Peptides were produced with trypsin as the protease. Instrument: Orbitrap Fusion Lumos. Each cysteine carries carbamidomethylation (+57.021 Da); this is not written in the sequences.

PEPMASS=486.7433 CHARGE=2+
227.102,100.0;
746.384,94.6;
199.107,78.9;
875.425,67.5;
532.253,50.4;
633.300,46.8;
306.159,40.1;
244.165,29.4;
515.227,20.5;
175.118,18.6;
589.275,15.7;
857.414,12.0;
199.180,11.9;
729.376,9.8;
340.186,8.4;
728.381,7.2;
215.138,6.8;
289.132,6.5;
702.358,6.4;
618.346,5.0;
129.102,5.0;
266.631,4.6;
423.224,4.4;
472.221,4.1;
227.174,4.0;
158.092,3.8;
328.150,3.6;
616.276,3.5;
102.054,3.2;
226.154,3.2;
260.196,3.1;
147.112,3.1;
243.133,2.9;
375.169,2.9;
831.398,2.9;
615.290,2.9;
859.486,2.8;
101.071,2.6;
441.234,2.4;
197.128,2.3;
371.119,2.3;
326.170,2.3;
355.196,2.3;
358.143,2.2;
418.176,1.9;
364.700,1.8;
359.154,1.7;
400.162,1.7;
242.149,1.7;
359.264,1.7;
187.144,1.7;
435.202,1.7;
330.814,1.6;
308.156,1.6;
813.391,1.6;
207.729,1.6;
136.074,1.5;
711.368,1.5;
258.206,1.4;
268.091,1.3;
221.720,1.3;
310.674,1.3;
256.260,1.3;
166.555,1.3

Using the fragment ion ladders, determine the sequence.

A precursor at m/z 486.7433 with charge 2+ means a neutral mass of 971.472 Da.

y ladder from the C-terminus, baseline water + proton = 19.018:
y1 175.118: +156.100 = R
y2 306.159: +131.041 = M
y3 435.202: +129.043 = E
y4 532.253: +97.051 = P
y5 633.300: +101.047 = T
y6 746.384: +113.084 = L/I
y7 875.425: +129.041 = E
Last y ion to MH+: 97.05 = P

b series from the N-terminal end, starting value H+ (1.007):
b2 227.102: +226.095 = maybe E + P; order not shown
b3 340.186: +113.084 = L/I
b4 441.234: +101.048 = T

The matching peptide is PEITPEMR; 971.475 Da is its calculated mass. Note that the steps do not separate L from I.

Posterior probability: 0.99
Peak annotations: immonium E (102.054) | y1-NH3 (158.092) | y1 (175.118) | int IT-CO (187.144) | int IT-H2O (197.128) | a2 (199.107) | int IT (215.138) | b2 (227.102) | int EI (243.133) | y4++ (266.631) | y2-NH3 (289.132) | y2 (306.159) | int TPE (328.150) | b3 (340.186) | int PEM (358.143) | y3-NH3 (418.176) | b4-H2O (423.224) | y3 (435.202) | b4 (441.234) | y4-NH3 (515.227) | y4 (532.253) | y5-H2O (615.290) | y5-NH3 (616.276) | y5 (633.300) | y6 (746.384) | y7-H2O (857.414) | y7 (875.425)